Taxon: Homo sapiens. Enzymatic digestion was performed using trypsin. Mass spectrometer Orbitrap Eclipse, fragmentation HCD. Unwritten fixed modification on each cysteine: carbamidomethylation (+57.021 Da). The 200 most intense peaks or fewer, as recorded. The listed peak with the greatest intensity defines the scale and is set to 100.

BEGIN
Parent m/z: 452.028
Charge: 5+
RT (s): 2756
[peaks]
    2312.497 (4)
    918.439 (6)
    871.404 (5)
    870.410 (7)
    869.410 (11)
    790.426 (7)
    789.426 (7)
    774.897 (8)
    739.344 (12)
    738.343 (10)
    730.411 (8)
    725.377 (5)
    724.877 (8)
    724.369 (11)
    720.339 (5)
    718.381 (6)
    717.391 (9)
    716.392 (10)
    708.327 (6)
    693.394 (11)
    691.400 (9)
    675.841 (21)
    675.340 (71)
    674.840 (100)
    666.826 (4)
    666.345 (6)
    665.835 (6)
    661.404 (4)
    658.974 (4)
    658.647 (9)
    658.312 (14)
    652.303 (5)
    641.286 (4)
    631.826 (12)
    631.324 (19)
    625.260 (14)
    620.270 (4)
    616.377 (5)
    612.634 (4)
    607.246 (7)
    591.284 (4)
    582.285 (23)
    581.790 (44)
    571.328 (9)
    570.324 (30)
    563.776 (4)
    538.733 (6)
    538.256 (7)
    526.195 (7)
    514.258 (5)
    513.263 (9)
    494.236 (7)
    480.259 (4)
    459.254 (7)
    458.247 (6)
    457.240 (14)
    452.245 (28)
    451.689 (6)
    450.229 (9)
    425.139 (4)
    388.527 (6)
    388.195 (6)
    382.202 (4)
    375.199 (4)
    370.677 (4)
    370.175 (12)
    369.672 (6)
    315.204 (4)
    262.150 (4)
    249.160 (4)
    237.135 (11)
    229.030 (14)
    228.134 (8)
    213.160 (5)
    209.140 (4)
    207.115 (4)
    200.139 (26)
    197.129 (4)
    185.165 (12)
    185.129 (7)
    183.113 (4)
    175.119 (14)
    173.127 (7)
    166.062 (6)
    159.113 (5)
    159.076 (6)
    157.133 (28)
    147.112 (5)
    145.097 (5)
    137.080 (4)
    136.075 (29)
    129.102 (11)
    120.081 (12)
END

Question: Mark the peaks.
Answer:
  175.119 y_1 +R
  375.199 y_3 +AE
  538.256 y_4 +Y
  869.410 y_7 +PSF
  513.263 y_8^2 +R
  581.790 y_9^2 +H
  388.195 y_9^3
  631.324 y_10^2 +V
  674.840 y_11^2 +S
  450.229 y_11^3
  724.369 y_12^2 +V
  774.897 y_13^2 +T
  918.439 y_16^2 +DGD
  612.634 y_16^3
  658.312 y_17^3 +H
  185.129 b_2 +AL
  708.327 b_7
  665.835 y_11-18^2
  157.133 a_2
  185.165 int(LV-28)
  209.140 int(VH-28)
  213.160 int(LV)
  237.135 int(VH)
  425.139 int(HDGD)
  120.081 imm(F)
  136.075 imm(Y)
  137.080 imm(Y)+i
  388.527 y_9^3+i
  631.826 y_10^2+i
  658.647 y_17^3+i
  675.340 y_11^2+i
  675.841 y_11^2+2i
  870.410 y_7+i

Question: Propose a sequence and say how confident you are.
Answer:
1. ALVHDGDTVSVHRPSFYAER: firm, 99%

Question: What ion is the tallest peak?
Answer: The peak at m/z 674.840 is assigned to y_11^2, which represents the last 11 residues (SVHRPSFYAER), charge 2+.

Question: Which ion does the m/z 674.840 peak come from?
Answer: The m/z 674.840 peak is y_11^2, meaning the last 11 residues (SVHRPSFYAER), charge 2+.

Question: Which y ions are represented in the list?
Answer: y1, y3, y4, y7, y8, y9, y10, y11, y12, y13, y16 and y17.